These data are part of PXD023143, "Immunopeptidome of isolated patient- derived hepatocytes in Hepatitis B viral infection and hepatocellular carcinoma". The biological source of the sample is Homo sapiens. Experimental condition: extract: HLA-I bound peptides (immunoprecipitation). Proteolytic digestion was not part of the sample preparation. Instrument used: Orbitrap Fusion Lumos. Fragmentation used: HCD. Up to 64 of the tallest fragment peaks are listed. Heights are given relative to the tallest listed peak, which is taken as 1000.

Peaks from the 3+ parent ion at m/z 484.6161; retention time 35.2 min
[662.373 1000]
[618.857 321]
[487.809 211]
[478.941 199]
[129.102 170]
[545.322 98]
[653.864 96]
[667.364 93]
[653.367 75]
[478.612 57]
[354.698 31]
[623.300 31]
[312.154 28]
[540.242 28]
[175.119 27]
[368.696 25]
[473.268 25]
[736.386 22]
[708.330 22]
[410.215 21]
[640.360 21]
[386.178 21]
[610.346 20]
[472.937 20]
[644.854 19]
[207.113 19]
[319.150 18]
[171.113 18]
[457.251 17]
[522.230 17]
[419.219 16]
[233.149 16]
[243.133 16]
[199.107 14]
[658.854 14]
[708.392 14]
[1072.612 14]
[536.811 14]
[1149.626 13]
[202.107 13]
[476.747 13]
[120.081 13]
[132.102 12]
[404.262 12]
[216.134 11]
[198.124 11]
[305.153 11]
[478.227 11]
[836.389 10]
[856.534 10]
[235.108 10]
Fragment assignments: y11 2+ 662.373 | y10 2+ 618.857 | y8 2+ 487.809 | parent-NH3 3+ 478.941 | y9 2+ 545.322 | y11-NH3 2+ 653.864 | y11-H2O 2+ 653.367 | parent-H2O 3+ 478.612 | y1 175.119 | y10-NH3 2+ 610.346 | int SF-CO 207.113 | b2-NH3 199.107 | y9-NH3 1072.612 | y9-NH3 2+ 536.811 | Imm-F 120.081 | y3 404.262 | b2 216.134 | b2-H2O 198.124 | b4 478.227 | y7-NH3 856.534 | int SF 235.108
Candidates:
#1 KSFDTSLIRKTR (99%)
Modified residues: none
Chemical formula: C63H110N20O19
Theoretical neutral mass: 1450.8256 Da
Precursor error: +0.6 ppm
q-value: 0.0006
Protein: Renin receptor (ATP6AP2, O75787)
Protein positions: 267-278
Species: Homo sapiens